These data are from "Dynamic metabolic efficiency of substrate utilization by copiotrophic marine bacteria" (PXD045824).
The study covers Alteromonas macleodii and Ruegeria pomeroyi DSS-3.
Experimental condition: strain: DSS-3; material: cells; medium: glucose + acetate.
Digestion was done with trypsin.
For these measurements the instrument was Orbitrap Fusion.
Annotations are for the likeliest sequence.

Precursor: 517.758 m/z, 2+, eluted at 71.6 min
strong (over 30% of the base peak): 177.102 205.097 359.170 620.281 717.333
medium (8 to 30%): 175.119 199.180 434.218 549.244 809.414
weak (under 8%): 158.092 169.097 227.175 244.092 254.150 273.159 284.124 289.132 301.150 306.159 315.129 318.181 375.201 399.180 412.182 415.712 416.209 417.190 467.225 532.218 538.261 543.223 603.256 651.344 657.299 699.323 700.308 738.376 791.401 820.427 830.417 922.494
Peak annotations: y6 717.333; a2 177.102; y6++ 359.170; b2 205.097; y5 620.281; y3 434.218; y4 549.244; y1 175.119; y6-NH3 700.308; y7 830.417; int. PA 169.097; int. PAD 284.124; int. PADQ 412.182; y2 306.159; b3 318.181; y1-NH3 158.092; y2-NH3 289.132; y3-NH3 417.190; int. PADQM 543.223; y3-H2O 416.209; int. DQ 244.092; y4-NH3 532.218; y6-H2O 699.323; int. ADQ 315.129; y7++ 415.712; y5-NH3 603.256
Proposed sequence: GFLPADQMR
Confidence in the match: near certain
Next best: none
Modifications: none; Formula: C45H71N13O13S; Calculated monoisotopic mass: 1033.5015 Da; Matched intensity: 85%; Bond coverage: 7 of 8; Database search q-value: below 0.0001; Source protein: 27 kDa outer membrane protein, putative (SPO2591, Q5LQA2); Species: Ruegeria pomeroyi; Neutral mass: 1033.501 Da; Order taken from the database: G1-F2
Apparently also in the isolation window: LLASIYAER/2 at m/z 518.30, with b2 227.175; y3 375.201; y4 538.261; y5 651.344; y6 738.376; y7 809.414; y8 922.494